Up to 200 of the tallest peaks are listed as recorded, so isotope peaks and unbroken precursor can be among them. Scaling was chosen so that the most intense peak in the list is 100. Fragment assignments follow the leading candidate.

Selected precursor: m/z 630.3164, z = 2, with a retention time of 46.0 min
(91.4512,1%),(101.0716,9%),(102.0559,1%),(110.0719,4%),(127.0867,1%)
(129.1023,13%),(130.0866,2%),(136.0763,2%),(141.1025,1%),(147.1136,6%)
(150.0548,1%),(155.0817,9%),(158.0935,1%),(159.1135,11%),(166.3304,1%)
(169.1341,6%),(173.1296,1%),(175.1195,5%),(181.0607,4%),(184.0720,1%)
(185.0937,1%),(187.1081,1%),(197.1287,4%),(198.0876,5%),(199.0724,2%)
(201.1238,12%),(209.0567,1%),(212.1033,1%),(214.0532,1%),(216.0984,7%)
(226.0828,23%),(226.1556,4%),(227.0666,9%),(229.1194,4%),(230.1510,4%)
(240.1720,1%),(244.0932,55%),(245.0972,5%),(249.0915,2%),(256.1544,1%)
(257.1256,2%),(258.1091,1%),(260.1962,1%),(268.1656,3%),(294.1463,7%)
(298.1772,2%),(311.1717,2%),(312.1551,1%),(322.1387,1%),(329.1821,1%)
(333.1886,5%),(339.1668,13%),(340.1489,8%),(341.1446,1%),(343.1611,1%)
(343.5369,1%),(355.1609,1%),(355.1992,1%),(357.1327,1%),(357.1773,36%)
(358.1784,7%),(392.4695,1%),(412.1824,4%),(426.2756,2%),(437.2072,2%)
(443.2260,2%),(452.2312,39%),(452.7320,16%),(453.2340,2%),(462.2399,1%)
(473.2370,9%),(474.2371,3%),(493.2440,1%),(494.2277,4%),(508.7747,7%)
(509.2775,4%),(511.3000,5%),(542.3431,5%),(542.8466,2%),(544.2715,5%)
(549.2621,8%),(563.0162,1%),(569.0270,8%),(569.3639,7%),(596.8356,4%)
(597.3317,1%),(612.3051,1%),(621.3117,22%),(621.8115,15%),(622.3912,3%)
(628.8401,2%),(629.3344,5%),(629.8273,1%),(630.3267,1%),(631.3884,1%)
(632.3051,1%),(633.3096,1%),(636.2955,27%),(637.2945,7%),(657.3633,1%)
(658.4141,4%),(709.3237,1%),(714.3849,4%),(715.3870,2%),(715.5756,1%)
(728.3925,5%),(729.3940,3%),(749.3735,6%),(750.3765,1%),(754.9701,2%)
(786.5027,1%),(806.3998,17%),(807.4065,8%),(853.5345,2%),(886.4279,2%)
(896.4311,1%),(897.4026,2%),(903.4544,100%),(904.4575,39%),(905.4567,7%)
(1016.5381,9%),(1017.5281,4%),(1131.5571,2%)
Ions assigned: 175.1195 y1 +R, 333.1886 y3 +SA, 549.2621 y5 +SE, 636.2955 y6 +S, 749.3735 y7 +L, 806.3998 y8 +G, 903.4544 y9 +P, 452.2312 y9(2+), 1016.5381 y10 +L, 508.7747 y10(2+), 1131.5571 y11 +D, 244.0932 b2 +QD, 357.1773 b3 +L, 158.0935 y1-NH3, 886.4279 y9-NH3, 443.2260 y9-H2O(2+), 226.0828 b2-H2O, 227.0666 b2-NH3, 339.1668 b3-H2O, 340.1489 b3-NH3, 437.2072 b4-NH3, 493.2440 b5-H2O, 494.2277 b5-NH3, 101.0716 a1, 216.0984 a2, 329.1821 a3, 621.3117 p-H2O(2+), 127.0867 internal PG-CO, 155.0817 internal PG, 173.1296 internal LS-CO, 201.1238 internal LS, 229.1194 internal DL, 268.1656 internal LPG, 355.1992 internal PGLS, 102.0559 imm(E), 245.0972 b2+i, 358.1784 b3+i, 452.7320 y9(2+)+i, 453.2340 y9(2+)+2i, 509.2775 y10(2+)+i, 621.8115 p-H2O(2+)+i, 637.2945 y6+i, 750.3765 y7+i, 807.4065 y8+i, 904.4575 y9+i, 905.4567 y9+2i
Peptide call: QDLPGLSSESAR
Confidence in the match: confident, 99%
Calculated monoisotopic mass: 1258.6153 Da
Mass error: +2.3 ppm
Protein match: Shugoshin 2 (SGO2, Q562F6)
Position in protein: 327-338
Neutral mass: 1258.618 Da

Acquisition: The origin of the sample is Homo sapiens. Conditions of this sample: treatment: SP1 motif DNA; method: label-free; digestion: trypsin and LysC. Protein cleavage by trypsin. The fragmentation method was HCD.